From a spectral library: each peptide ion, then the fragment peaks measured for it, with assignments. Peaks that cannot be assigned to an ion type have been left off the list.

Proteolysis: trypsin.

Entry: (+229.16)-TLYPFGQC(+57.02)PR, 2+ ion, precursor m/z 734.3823
133.041/17 <immonium C(cam)>
230.167/31 <cleaved tag>
331.216/48 <b1>
416.313/14 <a2>
444.298/34 <b2>
579.364/20 <a3>
607.362/31 <b3>
617.280/15 <y5>
725.867/15 <precursor-NH3(2+)>
764.345/14 <y6>
851.489/16 <b5>
861.394/100 <y7>
908.510/11 <b6>
1024.464/19 <y8>
Probability: 0.99

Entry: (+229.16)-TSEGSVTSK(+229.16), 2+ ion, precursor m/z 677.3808
230.170/100 <cleaved tag>
331.217/10 <b1>
376.277/10 <y1>
418.250/10 <b2>
463.304/5 <y2>
547.292/21 <b3>
564.354/30 <y3>
604.307/12 <b4>
663.424/16 <y4>
668.379/48 <precursor-H2O(2+)>
750.454/5 <y5>
790.409/27 <b6>
807.473/28 <y6>
891.464/16 <b7>
918.494/5 <y7-H2O>
936.518/10 <y7>
978.478/9 <b8>
1023.552/45 <y8>
Probability: 0.99

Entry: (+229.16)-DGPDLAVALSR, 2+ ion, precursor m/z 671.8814
112.086/4 <immonium R-NH3>
143.116/2 <internal AV-CO>
157.106/4 <y1-H2O>
157.133/9 <internal LA-CO>
158.091/22 <y1-NH3>
171.111/10 <internal AV>
173.127/5 <internal LS-CO>
175.118/100 <y1>
185.127/8 <internal LA>
201.124/6 <internal LS>
213.086/6 <internal PD>
230.169/48 <cleaved tag>
242.149/5 <internal AVA>
245.124/29 <y2-NH3>
262.150/7 <y2>
270.108/7 <internal GPD>
345.196/19 <b1>
358.209/5 <y3-NH3>
375.230/3 <y3>
402.218/6 <b2>
446.271/6 <y4>
545.340/3 <y5>
614.297/39 <b4>
616.376/7 <y6>
662.873/24 <precursor-H2O(2+)>
727.381/15 <b5>
729.459/35 <y7>
770.423/4 <a6>
798.418/31 <b6>
827.460/3 <y8-NH3>
844.491/2 <y8>
869.487/3 <a7>
897.488/14 <b7>
941.540/8 <y9>
968.523/16 <b8>
998.559/29 <y10>
1081.604/5 <b9>
Probability: 0.99